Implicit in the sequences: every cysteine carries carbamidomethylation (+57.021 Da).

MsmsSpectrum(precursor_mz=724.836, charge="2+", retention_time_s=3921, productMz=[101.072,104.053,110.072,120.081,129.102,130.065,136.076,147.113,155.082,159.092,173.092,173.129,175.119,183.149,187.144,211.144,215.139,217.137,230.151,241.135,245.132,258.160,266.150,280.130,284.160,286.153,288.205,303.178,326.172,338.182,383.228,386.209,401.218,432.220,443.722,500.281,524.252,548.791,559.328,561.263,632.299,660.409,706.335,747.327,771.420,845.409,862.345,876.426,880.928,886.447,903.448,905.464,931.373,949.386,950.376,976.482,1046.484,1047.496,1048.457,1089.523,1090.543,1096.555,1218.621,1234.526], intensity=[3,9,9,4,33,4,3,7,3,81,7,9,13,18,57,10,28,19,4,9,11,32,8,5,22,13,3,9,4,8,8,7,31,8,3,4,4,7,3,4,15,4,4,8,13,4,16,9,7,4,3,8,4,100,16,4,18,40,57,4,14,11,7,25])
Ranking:
1) TLWVSDDAEEQR (secure, 99%)
Modifications: none
Chemical formula: C61H93N17O24
Matched intensity: 51%
Backbone bonds with an ion: 10 of 11
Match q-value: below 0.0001
Source protein: 2,3-dihydro-2,3-dihydroxybenzoate dehydrogenase (entA, P15047)
Location: 184-195
Observed mass: 1447.657 Da
Stretches of unproven order: T1-L2
Fragment annotation: y1 +R = 175.119; y2 +Q = 303.178; y3 +E = 432.220; y4 +E = 561.263; y5 +A = 632.299; y6 +D = 747.327; y7 +D = 862.345; y8 +S = 949.386; y9 +V = 1048.457; y10 +W = 1234.526; b2 +TL = 215.139; b3 +W = 401.218; y2-NH3 = 286.153; y8-H2O = 931.373; a2 = 187.144; imm Q = 101.072; imm W = 159.092

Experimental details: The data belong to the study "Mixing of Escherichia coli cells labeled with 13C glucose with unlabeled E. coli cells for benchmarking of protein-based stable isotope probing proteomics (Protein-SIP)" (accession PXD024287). The sample analysed here came from Escherichia coli. Benchmark for protein-based stable isotope probing (Protein-SIP) algorithms. Escherichia coli was grown to near-complete labeling on M9 glucose in which 1% or 10% of the glucose was single-carbon (13C2) or fully labeled (13C1-6) 13C glucose, in triplicate cultures. Labeled cells were then mixed with unlabeled cells at fixed ratios (50% to 99% unlabeled) to test quantification of partial labeling. Sample conditions: strain: K-12; material: cell pellet; medium: M9 minimal medium with glucose. For digestion, trypsin was used. Acquisition details: instrument Q Exactive Plus, fragmentation HCD.